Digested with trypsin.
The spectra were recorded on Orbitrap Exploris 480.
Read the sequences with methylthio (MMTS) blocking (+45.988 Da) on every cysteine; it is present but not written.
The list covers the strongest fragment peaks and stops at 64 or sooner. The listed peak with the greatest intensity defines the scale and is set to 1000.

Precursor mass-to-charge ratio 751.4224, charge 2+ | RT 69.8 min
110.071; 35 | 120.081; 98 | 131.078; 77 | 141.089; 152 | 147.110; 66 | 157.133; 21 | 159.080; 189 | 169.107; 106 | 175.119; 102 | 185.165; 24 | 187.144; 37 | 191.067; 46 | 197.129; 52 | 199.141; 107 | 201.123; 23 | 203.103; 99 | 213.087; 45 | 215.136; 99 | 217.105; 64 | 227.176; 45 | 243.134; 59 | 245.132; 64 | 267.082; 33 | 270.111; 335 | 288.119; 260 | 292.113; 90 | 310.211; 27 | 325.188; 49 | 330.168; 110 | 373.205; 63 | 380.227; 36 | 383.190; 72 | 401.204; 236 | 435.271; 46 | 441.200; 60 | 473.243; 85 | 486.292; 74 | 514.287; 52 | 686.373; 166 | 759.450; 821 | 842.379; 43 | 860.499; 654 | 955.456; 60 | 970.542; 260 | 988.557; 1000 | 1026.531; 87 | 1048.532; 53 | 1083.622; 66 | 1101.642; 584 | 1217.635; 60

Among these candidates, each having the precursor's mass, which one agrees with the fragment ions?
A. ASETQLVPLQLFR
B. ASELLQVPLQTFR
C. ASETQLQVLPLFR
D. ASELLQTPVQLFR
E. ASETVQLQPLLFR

Candidate D, ASELLQTPVQLFR. Count the b and y ions that match: 3 for A, 7 for B, 3 for C, 10 for D and 3 for E.

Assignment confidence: firm, 99%
Interpreted peaks: 120.081 = imm F | 175.119 = y(1) | 197.129 = internal PV | 227.176 = internal LL | 243.134 = internal EL | 270.111 = b(3)-H2O | 288.119 = b(3) | 325.188 = internal PVQ | 330.168 = internal SEL | 373.205 = a(4) | 380.227 = y(6)^2 | 383.190 = b(4)-H2O | 401.204 = b(4) | 435.271 = y(3) | 486.292 = a(5) | 514.287 = b(5) | 759.450 = y(6) | 860.499 = y(7) | 970.542 = y(8)-H2O | 988.557 = y(8) | 1083.622 = y(9)-H2O | 1101.642 = y(9)